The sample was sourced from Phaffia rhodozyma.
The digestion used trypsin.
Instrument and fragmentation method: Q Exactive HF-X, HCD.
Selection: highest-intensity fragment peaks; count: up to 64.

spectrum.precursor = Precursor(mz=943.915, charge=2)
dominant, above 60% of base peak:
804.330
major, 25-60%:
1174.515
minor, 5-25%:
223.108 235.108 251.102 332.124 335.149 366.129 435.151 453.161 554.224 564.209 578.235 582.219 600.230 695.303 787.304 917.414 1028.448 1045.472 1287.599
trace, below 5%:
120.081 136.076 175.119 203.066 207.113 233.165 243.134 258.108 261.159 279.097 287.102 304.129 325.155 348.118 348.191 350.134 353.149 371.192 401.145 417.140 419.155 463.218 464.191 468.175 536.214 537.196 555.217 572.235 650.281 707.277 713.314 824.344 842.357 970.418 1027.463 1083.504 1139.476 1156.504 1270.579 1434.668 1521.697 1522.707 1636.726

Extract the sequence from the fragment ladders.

Since the precursor at m/z 943.915 has charge 2+, its neutral mass is 1885.815 Da.

Reading from the C-terminal end, the y series starts at water plus a proton (19.018):
y1 175.119: +156.101 = R
y2 335.149: +160.030 = C(+57.02)
y3 464.191: +129.042 = E
y4 578.235: +114.044 = N
y5 707.277: +129.042 = E
y6 804.330: +97.053 = P
y7 917.414: +113.084 = L/I
y8 1045.472: +128.058 = Q
y9 1174.515: +129.043 = E
y10 1287.599: +113.084 = L/I
y11 1434.668: +147.069 = F
y12 1521.697: +87.029 = S
y13 1636.726: +115.029 = D
From: last y ion; to: whole peptide (MH+); difference: 250.10 = a gap, perhaps S + Y

From a start of one proton (1.007), the b ions read from the N-terminal end:
b2 251.102: +250.095 = a gap, perhaps S + Y
b3 366.129: +115.027 = D
b4 453.161: +87.032 = S
b5 600.230: +147.069 = F
b6 713.314: +113.084 = L/I
b7 842.357: +129.043 = E
b8 970.418: +128.061 = Q
b9 1083.504: +113.086 = L/I

That gives [250.095]DSFLEQLPENEC[Carbamidomethyl]R; these steps do not settle the rest. L stands for leucine or isoleucine, which have the same mass.

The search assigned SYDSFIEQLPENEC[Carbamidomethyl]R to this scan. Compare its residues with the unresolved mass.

The gap of 250.095 is SY, calculated 250.095.
Calculated mass 1885.815 Da; observed 1885.815 Da.

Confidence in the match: 0.99
Ions assigned: 804.330 = y6, 1174.515 = y9, 917.414 = y7, 1287.599 = y10, 1045.472 = y8, 223.108 = a2, 582.219 = b5-H2O, 366.129 = b3, 251.102 = b2, 335.149 = y2, 578.235 = y4, 435.151 = b4-H2O, 600.230 = b5, 453.161 = b4, 787.304 = y6-NH3, 332.124 = int(DSF-H2O), 1028.448 = y8-NH3, 235.108 = int(SF), 695.303 = b6-H2O, 350.134 = int(DSF), 371.192 = int(IEQ), 572.235 = a5, 713.314 = b6, 175.119 = y1, 120.081 = imm(F), 136.076 = imm(Y), 1434.668 = y11, 1156.504 = y9-H2O, 348.118 = b3-H2O, 203.066 = int(DS), 464.191 = y3, 348.191 = int(SFI), 463.218 = int(DSFI), 707.277 = y5, 279.097 = int(YD), 1522.707 = y12 M+1, 824.344 = b7-H2O, 243.134 = int(IE), 970.418 = b8, 1083.504 = b9, 258.108 = int(EQ), 1027.463 = y8-H2O, 1521.697 = y12, 842.357 = b7, 233.165 = int(FI-CO), 1636.726 = y13, 261.159 = int(FI), 207.113 = int(SF-CO), 1270.579 = y10-NH3